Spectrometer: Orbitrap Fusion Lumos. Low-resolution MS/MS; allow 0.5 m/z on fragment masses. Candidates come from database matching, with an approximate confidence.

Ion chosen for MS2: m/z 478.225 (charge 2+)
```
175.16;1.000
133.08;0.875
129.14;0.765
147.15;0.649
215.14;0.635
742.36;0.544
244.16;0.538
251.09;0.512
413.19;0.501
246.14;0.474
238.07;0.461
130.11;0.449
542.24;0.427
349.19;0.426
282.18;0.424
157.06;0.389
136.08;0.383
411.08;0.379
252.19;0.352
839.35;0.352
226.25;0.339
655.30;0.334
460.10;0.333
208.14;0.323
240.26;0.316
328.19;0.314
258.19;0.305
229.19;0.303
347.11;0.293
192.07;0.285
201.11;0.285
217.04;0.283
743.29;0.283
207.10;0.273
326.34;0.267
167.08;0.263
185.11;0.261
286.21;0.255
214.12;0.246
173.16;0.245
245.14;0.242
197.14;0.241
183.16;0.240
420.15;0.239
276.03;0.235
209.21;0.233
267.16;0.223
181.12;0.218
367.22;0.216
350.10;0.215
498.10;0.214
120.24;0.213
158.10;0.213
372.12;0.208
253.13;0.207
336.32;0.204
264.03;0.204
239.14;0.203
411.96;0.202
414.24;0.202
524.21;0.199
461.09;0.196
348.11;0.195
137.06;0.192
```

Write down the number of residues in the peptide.
The peptide has 8 residues.

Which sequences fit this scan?
1. GRSLET[Phospho]GR (95%)

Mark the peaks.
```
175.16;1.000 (y1+)
133.08;0.875 (?)
129.14;0.765 (?)
147.15;0.649 (?)
215.14;0.635 (?)
742.36;0.544 (y6+)
244.16;0.538 (?)
251.09;0.512 (?)
413.19;0.501 (y3+)
246.14;0.474 (?)
238.07;0.461 (?)
130.11;0.449 (?)
542.24;0.427 (y4+)
349.19;0.426 (?)
282.18;0.424 (?)
157.06;0.389 (?)
136.08;0.383 (?)
411.08;0.379 (?)
252.19;0.352 (?)
839.35;0.352 (?)
226.25;0.339 (?)
655.30;0.334 (y5+)
460.10;0.333 (?)
208.14;0.323 (?)
240.26;0.316 (?)
328.19;0.314 (y5++)
258.19;0.305 (?)
229.19;0.303 (?)
347.11;0.293 (?)
192.07;0.285 (?)
201.11;0.285 (?)
217.04;0.283 (?)
743.29;0.283 (y6+ isotope)
207.10;0.273 (?)
326.34;0.267 (?)
167.08;0.263 (?)
185.11;0.261 (?)
286.21;0.255 (?)
214.12;0.246 (b2+)
173.16;0.245 (?)
245.14;0.242 (?)
197.14;0.241 (b2-NH3+)
183.16;0.240 (?)
420.15;0.239 (?)
276.03;0.235 (?)
209.21;0.233 (?)
267.16;0.223 (?)
181.12;0.218 (?)
367.22;0.216 (?)
350.10;0.215 (?)
498.10;0.214 (?)
120.24;0.213 (?)
158.10;0.213 (?)
372.12;0.208 (?)
253.13;0.207 (?)
336.32;0.204 (?)
264.03;0.204 (?)
239.14;0.203 (?)
411.96;0.202 (?)
414.24;0.202 (?)
524.21;0.199 (y4-H2O+)
461.09;0.196 (?)
348.11;0.195 (?)
137.06;0.192 (?)
```

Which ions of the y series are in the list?
y1, y3, y4, y5 and y6.

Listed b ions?
b2.

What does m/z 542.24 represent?
The ion y4+ accounts for m/z 542.24: the last 4 residues (ETGR), charge 1+.

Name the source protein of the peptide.
Diphthine--ammonia ligase (Dph6, Q9CQ28), residues 76 to 83.